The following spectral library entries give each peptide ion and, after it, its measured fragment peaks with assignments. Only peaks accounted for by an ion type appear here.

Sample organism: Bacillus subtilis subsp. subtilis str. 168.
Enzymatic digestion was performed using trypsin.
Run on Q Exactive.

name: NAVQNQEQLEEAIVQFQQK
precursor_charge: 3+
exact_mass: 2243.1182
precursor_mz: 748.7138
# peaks
101.072 : 175 = imm. Q
102.056 : 340 = imm. E
129.103 : 84 = y1-H2O+
147.114 : 183 = y1+
157.134 : 149 = AI-CO internal
158.093 : 262 = a2+
185.127 : 62 = AI internal
186.089 : 423 = b2+
201.087 : 65 = EA internal
228.135 : 305 = VQ internal
240.099 : 67 = QE-H2O internal
241.082 : 122 = EE-H2O internal
243.109 : 118 = QN internal
243.135 : 173 = LE internal
257.162 : 180 = a3+
258.110 : 155 = QE internal
258.145 : 199 = y2-NH3+
259.092 : 350 = EE internal
275.172 : 171 = y2+
285.157 : 565 = b3+
312.121 : 69 = EEA-H2O internal
330.132 : 67 = EEA internal
354.170 : 57 = LEE-H2O internal
372.177 : 64 = LEE internal
385.222 : 98 = y3-H2O+
386.205 : 104 = y3-NH3+
403.231 : 244 = y3+
404.195 : 63 = QFQ internal
413.216 : 150 = b4+
533.271 : 66 = y4-NH3+
550.301 : 637 = y4+
655.317 : 158 = b6+
661.329 : 228 = y5-NH3+
678.360 : 612 = y5+
777.428 : 999 = y6+
784.369 : 78 = b7+
890.516 : 252 = y7+
912.416 : 276 = b8+
961.547 : 154 = y8+
962.543 : 170 = y8+ isotope
1025.502 : 179 = b9+
1090.596 : 219 = y9+
1219.620 : 131 = y10+
1354.624 : 78 = b12+
Estimated confidence: almost certain

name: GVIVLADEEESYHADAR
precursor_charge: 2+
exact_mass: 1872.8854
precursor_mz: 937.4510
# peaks
175.118 : 57 = y1+
185.165 : 162 = VI-CO internal
213.161 : 72 = VI internal
246.157 : 531 = y2+
270.181 : 999 = b3+
369.252 : 387 = b4+
948.406 : 111 = y8+
1077.453 : 127 = y9+
1206.500 : 133 = y10+
1321.523 : 276 = y11+
1392.565 : 405 = y12+
1505.645 : 215 = y13+
Estimated confidence: almost certain